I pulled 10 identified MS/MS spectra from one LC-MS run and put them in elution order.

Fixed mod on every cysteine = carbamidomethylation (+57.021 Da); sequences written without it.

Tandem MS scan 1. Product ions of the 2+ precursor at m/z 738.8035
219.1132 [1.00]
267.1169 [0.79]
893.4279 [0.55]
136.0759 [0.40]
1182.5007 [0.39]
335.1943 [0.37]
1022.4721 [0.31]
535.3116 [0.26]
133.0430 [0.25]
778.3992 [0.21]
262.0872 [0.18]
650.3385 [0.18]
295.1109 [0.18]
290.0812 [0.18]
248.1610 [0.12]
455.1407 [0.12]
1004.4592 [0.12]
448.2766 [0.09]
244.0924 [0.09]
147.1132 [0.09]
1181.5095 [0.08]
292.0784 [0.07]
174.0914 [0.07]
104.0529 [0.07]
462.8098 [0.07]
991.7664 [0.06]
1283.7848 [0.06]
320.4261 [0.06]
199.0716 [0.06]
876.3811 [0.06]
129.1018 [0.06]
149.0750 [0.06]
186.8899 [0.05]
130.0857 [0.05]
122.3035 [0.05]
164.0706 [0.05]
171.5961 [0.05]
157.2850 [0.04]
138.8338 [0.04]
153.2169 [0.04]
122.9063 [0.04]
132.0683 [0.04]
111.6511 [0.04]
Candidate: YMCEN[+0.9840]QDSISTK 0.98
Explained intensity: 72%
Backbone bonds with an ion: 10 of 11
Protein's organism: Zalophus californianus
Fragment matches: 267.1169 a2+ | 893.4279 y8+ | 136.0759 imm(Y) | 1182.5007 y10+ | 335.1943 y3+ | 1022.4721 y9+ | 535.3116 y5+ | 133.0430 imm(C(cam)) | 778.3992 y7+ | 262.0872 internal CE-CO | 650.3385 y6+ | 295.1109 b2+ | 290.0812 internal CE | 248.1610 y2+ | 455.1407 b3+ | 1004.4592 y9-H2O+ | 448.2766 y4+ | 244.0924 internal N[+0.9840]Q | 147.1132 y1+ | 292.0784 internal MC | 104.0529 imm(M) | 129.1018 y1-H2O+ | 130.0857 y1-NH3+

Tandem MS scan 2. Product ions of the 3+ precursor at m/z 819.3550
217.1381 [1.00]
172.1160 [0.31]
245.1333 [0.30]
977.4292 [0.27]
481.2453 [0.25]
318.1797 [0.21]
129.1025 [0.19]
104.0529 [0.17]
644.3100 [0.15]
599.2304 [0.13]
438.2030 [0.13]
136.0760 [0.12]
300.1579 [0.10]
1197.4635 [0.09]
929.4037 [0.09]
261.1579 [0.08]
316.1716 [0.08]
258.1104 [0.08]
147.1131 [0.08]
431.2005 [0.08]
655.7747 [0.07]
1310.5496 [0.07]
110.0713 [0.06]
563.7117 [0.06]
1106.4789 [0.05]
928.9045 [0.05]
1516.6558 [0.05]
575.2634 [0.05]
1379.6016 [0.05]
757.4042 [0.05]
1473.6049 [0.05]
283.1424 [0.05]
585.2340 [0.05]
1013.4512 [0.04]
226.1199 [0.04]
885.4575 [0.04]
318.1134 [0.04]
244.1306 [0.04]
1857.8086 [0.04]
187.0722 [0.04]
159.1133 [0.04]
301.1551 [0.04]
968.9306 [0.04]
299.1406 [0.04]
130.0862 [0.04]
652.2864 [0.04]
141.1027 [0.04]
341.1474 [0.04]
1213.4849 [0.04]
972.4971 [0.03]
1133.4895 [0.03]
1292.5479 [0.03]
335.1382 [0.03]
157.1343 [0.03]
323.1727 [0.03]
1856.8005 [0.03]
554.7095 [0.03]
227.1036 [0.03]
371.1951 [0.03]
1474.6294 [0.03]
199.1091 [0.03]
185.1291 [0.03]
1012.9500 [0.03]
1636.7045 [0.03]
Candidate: MLADAPPQDHSCCSGALYYGNK picked at isotope +1 0.99
Explained intensity: 77%
Backbone bonds with an ion: 16 of 21
Protein's organism: Zalophus californianus
Fragment matches: 217.1381 a2+ | 245.1333 b2+ | 977.4292 y17++ | 481.2453 y4+ | 318.1797 y3+ | 129.1025 y1-H2O+ | 104.0529 imm(M) | 644.3100 y5+ | 438.2030 internal PPQD | 136.0760 imm(Y) | 300.1579 internal LAD | 929.4037 y16++ 13C | 261.1579 y2+ | 316.1716 b3+ | 258.1104 internal ADA | 147.1131 y1+ | 431.2005 b4+ | 110.0713 imm(H) | 928.9045 y16++ | 1516.6558 y13+ | 575.2634 internal PPQDH | 1379.6016 y12+ | 757.4042 y6+ | 1013.4512 y18++ 13C | 226.1199 internal PQ | 885.4575 y8+ | 244.1306 y2-NH3+ | 1857.8086 y16+ 13C | 187.0722 internal AD | 301.1551 y3-NH3+ | 968.9306 y17-NH3++ | 130.0862 y1-NH3+ | 341.1474 internal PQD | 972.4971 y9+ | 1292.5479 y11+ | 335.1382 internal YGN | 157.1343 internal LA-CO | 323.1727 internal PPQ | 1856.8005 y16+ | 371.1951 internal LADA | 185.1291 internal LA | 1012.9500 y18++

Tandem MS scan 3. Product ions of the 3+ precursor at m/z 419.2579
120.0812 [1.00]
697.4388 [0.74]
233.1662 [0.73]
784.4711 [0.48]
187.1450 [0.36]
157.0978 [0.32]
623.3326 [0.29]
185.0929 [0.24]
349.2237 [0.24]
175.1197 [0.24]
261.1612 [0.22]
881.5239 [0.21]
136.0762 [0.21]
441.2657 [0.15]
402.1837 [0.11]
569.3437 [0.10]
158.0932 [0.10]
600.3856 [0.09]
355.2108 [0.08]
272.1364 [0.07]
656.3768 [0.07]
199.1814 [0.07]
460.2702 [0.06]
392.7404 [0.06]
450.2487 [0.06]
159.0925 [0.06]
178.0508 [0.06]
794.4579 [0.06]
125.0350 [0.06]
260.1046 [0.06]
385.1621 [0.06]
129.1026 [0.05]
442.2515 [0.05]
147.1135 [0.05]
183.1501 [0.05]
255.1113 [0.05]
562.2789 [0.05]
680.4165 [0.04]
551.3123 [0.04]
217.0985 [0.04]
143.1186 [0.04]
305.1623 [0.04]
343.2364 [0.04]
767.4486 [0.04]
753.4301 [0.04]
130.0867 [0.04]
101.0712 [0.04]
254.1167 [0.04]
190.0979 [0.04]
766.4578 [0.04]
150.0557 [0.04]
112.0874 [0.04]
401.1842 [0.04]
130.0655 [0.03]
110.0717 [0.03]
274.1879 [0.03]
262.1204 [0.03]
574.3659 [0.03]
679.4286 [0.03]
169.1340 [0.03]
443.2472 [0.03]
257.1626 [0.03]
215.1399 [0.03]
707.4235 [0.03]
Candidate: FIIPSPTRPVK picked at isotope +1 0.99
Explained intensity: 62%
Backbone bonds with an ion: 7 of 10
Protein's organism: Zalophus californianus
Fragment matches: 120.0812 imm(F) | 697.4388 y6+ | 233.1662 a2+ | 784.4711 y7+ | 157.0978 internal PS-CO | 185.0929 internal PS | 349.2237 y6++ | 261.1612 b2+ | 881.5239 y8+ | 441.2657 y8++ | 600.3856 y5+ | 355.2108 internal PTR | 392.7404 y7++ | 129.1026 y1-H2O+ | 147.1135 y1+ | 680.4165 y6-NH3+ | 343.2364 y3+ | 767.4486 y7-NH3+ | 130.0867 y1-NH3+ | 766.4578 y7-H2O+ | 112.0874 imm(R-NH3) | 679.4286 y6-H2O+

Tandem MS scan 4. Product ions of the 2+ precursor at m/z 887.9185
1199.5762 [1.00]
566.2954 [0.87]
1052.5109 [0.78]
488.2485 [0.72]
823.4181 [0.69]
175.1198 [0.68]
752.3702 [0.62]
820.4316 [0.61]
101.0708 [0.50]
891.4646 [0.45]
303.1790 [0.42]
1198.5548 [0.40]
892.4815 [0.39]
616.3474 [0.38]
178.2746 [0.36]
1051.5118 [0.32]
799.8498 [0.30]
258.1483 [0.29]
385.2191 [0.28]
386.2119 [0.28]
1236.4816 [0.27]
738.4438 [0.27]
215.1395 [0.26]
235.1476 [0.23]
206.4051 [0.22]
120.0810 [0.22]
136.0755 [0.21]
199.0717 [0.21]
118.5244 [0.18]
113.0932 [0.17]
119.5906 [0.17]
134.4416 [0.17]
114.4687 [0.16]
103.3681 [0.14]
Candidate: ITDNMFCAGFKPSER picked at isotope +2 0.90
Explained intensity: 39%
Backbone bonds with an ion: 8 of 14
Protein's organism: Zalophus californianus
Fragment matches: 1052.5109 y9+ 13C | 488.2485 y4+ | 175.1198 y1+ | 820.4316 y7+ | 891.4646 y8+ | 1198.5548 y10+ | 616.3474 y5+ | 1051.5118 y9+ | 799.8498 b14++ | 215.1395 b2+ | 120.0810 imm(F)

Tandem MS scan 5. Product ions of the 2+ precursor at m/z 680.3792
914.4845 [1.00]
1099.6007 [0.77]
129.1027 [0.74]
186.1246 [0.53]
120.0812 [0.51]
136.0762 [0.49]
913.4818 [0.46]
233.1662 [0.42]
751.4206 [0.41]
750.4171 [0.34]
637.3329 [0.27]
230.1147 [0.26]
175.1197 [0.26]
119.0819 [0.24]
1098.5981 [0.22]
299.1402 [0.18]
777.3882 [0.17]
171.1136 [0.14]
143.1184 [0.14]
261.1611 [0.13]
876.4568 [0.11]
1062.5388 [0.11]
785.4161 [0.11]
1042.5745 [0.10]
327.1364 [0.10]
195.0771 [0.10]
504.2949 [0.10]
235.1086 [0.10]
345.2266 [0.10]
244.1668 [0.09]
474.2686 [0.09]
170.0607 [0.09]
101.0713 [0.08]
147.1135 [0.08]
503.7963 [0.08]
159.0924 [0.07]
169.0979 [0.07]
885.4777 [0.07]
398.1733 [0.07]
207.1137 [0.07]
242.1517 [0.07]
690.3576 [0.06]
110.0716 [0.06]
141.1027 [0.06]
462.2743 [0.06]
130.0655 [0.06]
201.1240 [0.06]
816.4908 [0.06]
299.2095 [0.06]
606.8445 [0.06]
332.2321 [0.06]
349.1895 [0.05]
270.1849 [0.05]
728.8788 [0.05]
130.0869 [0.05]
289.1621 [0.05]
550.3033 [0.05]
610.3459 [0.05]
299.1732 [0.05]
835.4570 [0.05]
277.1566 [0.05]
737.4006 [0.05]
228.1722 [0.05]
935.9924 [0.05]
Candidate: FLGKYLYEVAR picked at isotope +1 0.99
Explained intensity: 52%
Backbone bonds with an ion: 7 of 10
Protein's organism: Zalophus californianus
Fragment matches: 914.4845 y7+ 13C | 1099.6007 y9+ 13C | 120.0812 imm(F) | 136.0762 imm(Y) | 913.4818 y7+ | 233.1662 a2+ | 751.4206 y6+ 13C | 750.4171 y6+ | 637.3329 y5+ | 175.1197 y1+ | 1098.5981 y9+ | 261.1611 b2+ | 345.2266 y3+ | 474.2686 y4+ | 462.2743 internal LGKY | 299.2095 internal LGK | 349.1895 internal GKY

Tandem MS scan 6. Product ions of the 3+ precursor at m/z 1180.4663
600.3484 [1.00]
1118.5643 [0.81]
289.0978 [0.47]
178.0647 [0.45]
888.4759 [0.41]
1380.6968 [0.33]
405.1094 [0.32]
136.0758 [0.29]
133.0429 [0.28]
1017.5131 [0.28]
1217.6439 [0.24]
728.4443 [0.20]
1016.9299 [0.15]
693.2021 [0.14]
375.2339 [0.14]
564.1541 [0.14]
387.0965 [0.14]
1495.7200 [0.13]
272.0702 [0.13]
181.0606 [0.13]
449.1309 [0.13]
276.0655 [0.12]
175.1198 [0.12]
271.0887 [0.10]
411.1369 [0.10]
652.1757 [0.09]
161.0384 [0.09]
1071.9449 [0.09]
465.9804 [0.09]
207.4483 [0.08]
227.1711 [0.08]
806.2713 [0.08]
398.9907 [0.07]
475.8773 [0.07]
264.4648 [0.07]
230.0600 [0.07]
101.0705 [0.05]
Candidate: CQCDELCSYYQSCCEDYVTECKPQVTR picked at isotope +1 0.99
Explained intensity: 81%
Backbone bonds with an ion: 15 of 26
Protein's organism: Zalophus californianus
Fragment matches: 600.3484 y5+ | 1118.5643 y9+ | 289.0978 b2+ | 888.4759 y7+ | 1380.6968 y11+ | 405.1094 internal CDE | 136.0758 imm(Y) | 133.0429 a1+ | 1017.5131 y8+ | 1217.6439 y10+ | 728.4443 y6+ | 693.2021 b5+ | 375.2339 y3+ | 564.1541 b4+ | 387.0965 internal CDE-H2O | 1495.7200 y12+ | 272.0702 b2-NH3+ | 449.1309 b3+ | 276.0655 internal CD | 175.1198 y1+ | 271.0887 b2-H2O+ | 411.1369 internal CSY | 1071.9449 y17-NH3++ | 806.2713 b6+ | 101.0705 imm(Q)

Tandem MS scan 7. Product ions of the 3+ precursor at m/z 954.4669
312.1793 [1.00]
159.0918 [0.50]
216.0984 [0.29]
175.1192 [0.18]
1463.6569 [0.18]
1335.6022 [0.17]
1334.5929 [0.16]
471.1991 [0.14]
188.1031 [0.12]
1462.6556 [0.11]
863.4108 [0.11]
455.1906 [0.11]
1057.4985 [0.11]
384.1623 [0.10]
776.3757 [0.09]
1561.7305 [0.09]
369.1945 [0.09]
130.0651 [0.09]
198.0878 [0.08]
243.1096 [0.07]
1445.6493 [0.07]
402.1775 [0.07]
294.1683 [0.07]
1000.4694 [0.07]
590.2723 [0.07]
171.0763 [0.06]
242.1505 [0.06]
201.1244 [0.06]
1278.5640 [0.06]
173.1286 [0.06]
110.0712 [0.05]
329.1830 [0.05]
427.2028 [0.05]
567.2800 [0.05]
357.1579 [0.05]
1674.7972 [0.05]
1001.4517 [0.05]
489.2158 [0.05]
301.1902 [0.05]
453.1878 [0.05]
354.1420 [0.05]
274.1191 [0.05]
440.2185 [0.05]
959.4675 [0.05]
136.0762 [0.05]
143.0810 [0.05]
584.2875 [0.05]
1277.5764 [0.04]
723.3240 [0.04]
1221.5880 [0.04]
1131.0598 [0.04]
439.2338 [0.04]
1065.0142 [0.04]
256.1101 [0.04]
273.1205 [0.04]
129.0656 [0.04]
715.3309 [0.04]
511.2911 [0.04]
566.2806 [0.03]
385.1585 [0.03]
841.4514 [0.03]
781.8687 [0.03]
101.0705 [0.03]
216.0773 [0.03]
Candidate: NTWSILQTNGALVQGGYGHSSVYDHR picked at isotope +1 0.90; alternatively NTWSILQTN[+0.9840]GALVQGGYGHSSVYDHR 0.05
Explained intensity: 80%
Backbone bonds with an ion: 16 of 25
Protein's organism: Zalophus californianus
Fragment matches (top candidate): 312.1793 y2+ | 159.0918 imm(W) | 216.0984 b2+ | 175.1192 y1+ | 1463.6569 y13+ 13C | 1335.6022 y12+ 13C | 1334.5929 y12+ | 471.1991 b4-H2O+ | 188.1031 a2+ | 1462.6556 y13+ | 863.4108 y7+ | 1057.4985 y9+ | 384.1623 b3-H2O+ | 776.3757 y6+ | 1561.7305 y14+ | 198.0878 b2-H2O+ | 243.1096 internal NGA | 1445.6493 y13-NH3+ | 402.1775 b3+ | 294.1683 y2-H2O+ | 1000.4694 y8+ | 590.2723 y4+ | 242.1505 internal LQ | 201.1244 internal SI | 173.1286 internal SI-CO | 110.0712 imm(H) | 427.2028 y3+ | 1674.7972 y15+ | 489.2158 b4+ | 274.1191 internal WS | 136.0762 imm(Y) | 584.2875 b5-H2O+ | 1277.5764 y11+ | 723.3240 y13-NH3++ | 1221.5880 y23-NH3++ | 1065.0142 y20-NH3++ | 256.1101 internal WS-H2O | 273.1205 internal TNG | 129.0656 internal GA | 385.1585 b3-NH3+ | 101.0705 imm(Q)

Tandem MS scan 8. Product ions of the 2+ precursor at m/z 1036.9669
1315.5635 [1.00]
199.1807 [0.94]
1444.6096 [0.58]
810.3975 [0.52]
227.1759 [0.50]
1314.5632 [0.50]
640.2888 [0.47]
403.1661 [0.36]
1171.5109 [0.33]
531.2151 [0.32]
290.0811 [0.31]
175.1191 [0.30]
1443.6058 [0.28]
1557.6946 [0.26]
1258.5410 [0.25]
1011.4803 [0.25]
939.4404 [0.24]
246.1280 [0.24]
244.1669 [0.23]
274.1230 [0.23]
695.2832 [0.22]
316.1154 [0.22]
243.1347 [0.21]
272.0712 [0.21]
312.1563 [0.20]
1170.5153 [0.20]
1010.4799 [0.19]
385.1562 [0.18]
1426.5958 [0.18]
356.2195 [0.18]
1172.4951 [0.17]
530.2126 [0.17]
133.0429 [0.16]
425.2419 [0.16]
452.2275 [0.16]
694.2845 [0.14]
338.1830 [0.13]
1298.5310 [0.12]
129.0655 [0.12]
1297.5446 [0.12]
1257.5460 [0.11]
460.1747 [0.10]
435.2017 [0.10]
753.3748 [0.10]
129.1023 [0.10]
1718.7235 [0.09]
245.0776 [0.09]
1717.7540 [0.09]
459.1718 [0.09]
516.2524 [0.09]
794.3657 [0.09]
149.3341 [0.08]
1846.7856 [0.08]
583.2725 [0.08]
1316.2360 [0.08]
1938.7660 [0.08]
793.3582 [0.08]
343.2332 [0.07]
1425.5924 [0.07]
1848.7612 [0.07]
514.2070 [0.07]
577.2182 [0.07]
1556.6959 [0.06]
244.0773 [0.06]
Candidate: LIECLEGSCAEGLGMNYR picked at isotope +1 0.99
Explained intensity: 76%
Backbone bonds with an ion: 16 of 17
Protein's organism: Zalophus californianus
Fragment matches: 1315.5635 y12+ 13C | 199.1807 a2+ | 1444.6096 y13+ 13C | 810.3975 y7+ | 227.1759 b2+ | 1314.5632 y12+ | 640.2888 y5+ | 403.1661 internal IEC | 1171.5109 y10+ 13C | 290.0811 internal EC | 175.1191 y1+ | 1443.6058 y13+ | 1557.6946 y14+ 13C | 1258.5410 y11+ 13C | 1011.4803 y9+ 13C | 939.4404 y8+ | 246.1280 internal CL-CO | 274.1230 internal CL | 243.1347 internal IE | 272.0712 internal EC-H2O | 1170.5153 y10+ | 1010.4799 y9+ | 385.1562 internal IEC-H2O | 1426.5958 y13-NH3+ | 356.2195 b3+ | 133.0429 imm(C(cam)) | 452.2275 y3+ | 338.1830 y2+ | 1297.5446 y12-NH3+ | 1257.5460 y11+ | 435.2017 y3-NH3+ | 753.3748 y6+ | 1717.7540 b16-NH3+ | 516.2524 b4+ | 794.3657 y7-NH3+ 13C | 583.2725 y4+ | 793.3582 y7-NH3+ | 1425.5924 y13-H2O+ | 1556.6959 y14+

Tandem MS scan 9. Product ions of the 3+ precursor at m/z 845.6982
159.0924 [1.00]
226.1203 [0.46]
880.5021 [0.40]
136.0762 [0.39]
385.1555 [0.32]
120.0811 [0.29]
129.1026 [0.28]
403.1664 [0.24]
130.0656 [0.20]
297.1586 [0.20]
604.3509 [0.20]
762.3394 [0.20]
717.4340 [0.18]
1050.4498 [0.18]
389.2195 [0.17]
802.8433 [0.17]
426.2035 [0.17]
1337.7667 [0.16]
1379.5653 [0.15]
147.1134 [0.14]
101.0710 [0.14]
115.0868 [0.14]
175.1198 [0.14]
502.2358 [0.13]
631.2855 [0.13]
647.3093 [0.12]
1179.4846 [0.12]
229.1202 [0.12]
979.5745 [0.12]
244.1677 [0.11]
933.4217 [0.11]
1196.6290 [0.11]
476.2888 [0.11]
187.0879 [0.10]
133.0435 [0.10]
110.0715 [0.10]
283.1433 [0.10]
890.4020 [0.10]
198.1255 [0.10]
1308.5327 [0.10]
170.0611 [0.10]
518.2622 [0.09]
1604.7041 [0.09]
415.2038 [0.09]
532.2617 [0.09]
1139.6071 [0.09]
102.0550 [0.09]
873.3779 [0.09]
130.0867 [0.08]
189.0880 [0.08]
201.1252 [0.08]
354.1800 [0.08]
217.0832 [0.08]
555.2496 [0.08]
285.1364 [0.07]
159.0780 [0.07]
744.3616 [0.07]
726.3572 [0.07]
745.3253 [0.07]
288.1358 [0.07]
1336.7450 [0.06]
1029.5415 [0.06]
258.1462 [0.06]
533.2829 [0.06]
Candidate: DTWVELWPQAEECQDEENQK picked at isotope +1 0.98
Explained intensity: 52%
Backbone bonds with an ion: 16 of 19
Protein's organism: Zalophus californianus
Fragment matches: 159.0924 imm(W) | 385.1555 b3-H2O+ | 129.1026 y1-H2O+ | 403.1664 b3+ | 297.1586 internal PQA | 762.3394 y6+ | 1050.4498 y8+ | 389.2195 y3+ | 802.8433 y13++ | 426.2035 internal PQAE | 1379.5653 y11+ | 147.1134 y1+ | 101.0710 imm(Q) | 502.2358 b4+ | 631.2855 b5+ | 647.3093 y5+ | 1179.4846 y9+ | 133.0435 imm(C(cam)) | 890.4020 y7+ | 1308.5327 y10+ | 518.2622 y4+ | 415.2038 internal WVE | 102.0550 imm(E) | 873.3779 y7-NH3+ | 130.0867 y1-NH3+ | 189.0880 a2+ | 217.0832 b2+ | 555.2496 internal PQAEE | 744.3616 b6+ | 726.3572 b6-H2O+ | 258.1462 y2-NH3+

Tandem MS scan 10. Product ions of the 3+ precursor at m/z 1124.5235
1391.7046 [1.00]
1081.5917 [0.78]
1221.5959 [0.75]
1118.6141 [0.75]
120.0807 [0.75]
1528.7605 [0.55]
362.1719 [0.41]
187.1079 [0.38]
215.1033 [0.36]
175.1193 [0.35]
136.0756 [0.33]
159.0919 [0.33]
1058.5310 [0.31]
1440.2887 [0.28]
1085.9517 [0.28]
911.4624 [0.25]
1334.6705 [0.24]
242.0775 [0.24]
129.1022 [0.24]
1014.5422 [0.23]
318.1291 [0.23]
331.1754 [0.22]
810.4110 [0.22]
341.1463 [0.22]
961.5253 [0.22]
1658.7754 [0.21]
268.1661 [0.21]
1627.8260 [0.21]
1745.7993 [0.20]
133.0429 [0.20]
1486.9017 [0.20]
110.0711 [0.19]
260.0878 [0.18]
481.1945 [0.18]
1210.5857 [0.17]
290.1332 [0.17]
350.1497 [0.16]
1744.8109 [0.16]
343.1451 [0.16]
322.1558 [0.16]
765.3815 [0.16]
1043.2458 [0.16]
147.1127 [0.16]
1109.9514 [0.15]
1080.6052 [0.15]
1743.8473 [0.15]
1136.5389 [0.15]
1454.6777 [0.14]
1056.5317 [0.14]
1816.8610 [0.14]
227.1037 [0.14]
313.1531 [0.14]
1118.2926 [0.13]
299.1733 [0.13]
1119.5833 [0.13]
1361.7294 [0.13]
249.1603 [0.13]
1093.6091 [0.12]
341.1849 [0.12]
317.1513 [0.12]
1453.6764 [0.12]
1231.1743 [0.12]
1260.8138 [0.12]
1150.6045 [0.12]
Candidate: GDSVMWYLFSAGNEADVHGIYFTGNTYLSR picked at isotope +1 0.90
Explained intensity: 40%
Backbone bonds with an ion: 11 of 29
Protein's organism: Zalophus californianus
Fragment matches: 1391.7046 y12+ | 1221.5959 y10+ | 120.0807 imm(F) | 1528.7605 y13+ | 175.1193 y1+ | 136.0756 imm(Y) | 159.0919 imm(W) | 1058.5310 y9+ | 911.4624 y8+ | 1334.6705 y11+ | 242.0775 b3-H2O+ | 810.4110 y7+ | 341.1463 b4-H2O+ | 1627.8260 y14+ | 110.0711 imm(H) | 260.0878 b3+ | 481.1945 internal MWY | 1136.5389 y21++

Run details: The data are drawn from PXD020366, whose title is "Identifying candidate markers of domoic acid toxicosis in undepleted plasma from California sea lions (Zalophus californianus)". Organism(s): Zalophus californianus. Re-analysis of undepleted plasma from California sea lions with or without chronic domoic acid toxicosis, to find candidate protein markers of the disease. 31 plasma samples (14 with toxicosis, 17 without) were analysed in randomized order by label-free shotgun proteomics, with a pooled sample as technical replicate. Conditions of this sample: material: plasma, undepleted. The proteins had been digested by trypsin. Measurements were performed with Orbitrap Fusion Lumos as the instrument.